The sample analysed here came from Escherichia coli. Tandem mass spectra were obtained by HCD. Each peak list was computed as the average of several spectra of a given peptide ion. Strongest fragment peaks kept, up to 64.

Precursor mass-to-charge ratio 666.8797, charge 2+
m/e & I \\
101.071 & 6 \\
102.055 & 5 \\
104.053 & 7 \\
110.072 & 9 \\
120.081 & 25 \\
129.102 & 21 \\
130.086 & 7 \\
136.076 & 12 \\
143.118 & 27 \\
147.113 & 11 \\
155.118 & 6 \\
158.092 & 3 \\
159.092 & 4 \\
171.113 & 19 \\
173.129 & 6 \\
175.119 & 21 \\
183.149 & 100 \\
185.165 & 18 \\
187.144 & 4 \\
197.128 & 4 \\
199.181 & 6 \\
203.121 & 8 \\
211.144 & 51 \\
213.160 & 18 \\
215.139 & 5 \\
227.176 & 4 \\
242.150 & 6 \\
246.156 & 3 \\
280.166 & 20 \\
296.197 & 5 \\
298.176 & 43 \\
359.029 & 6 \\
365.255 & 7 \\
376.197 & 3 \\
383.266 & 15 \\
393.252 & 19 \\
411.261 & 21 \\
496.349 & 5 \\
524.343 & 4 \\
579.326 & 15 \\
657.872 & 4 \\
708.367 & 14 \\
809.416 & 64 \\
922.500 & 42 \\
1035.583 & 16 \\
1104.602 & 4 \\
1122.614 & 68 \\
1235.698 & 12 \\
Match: PLSLITESVFAR
Estimated confidence: almost certain
Modified residues: none | Cleavages seen: 9 of 11 | Source protein: 6-phosphogluconate dehydrogenase, decarboxylating (gnd, P00350) | Residues: 276-287
Peaks accounted for: imm E (102.06) | imm F (120.08) | y1-NH3 (158.09) | y1 (175.12) | a2 (183.15) | IT-CO internal (187.14) | IT-H2O internal (197.13) | LI-CO internal (199.18) | b2 (211.14) | IT internal (215.14) | LI internal (227.18) | y2 (246.16) | b3-H2O (280.17) | b3 (298.18) | y3-NH3 (376.20) | a4 (383.27) | b4-H2O (393.25) | b4 (411.26) | a5 (496.35) | b5 (524.34) | y5 (579.33) | prec-H2O(2+) (657.87) | y6 (708.37) | y7 (809.42) | y8 (922.50) | y9 (1035.58) | y10-H2O (1104.60) | y10 (1122.61) | y11 (1235.70)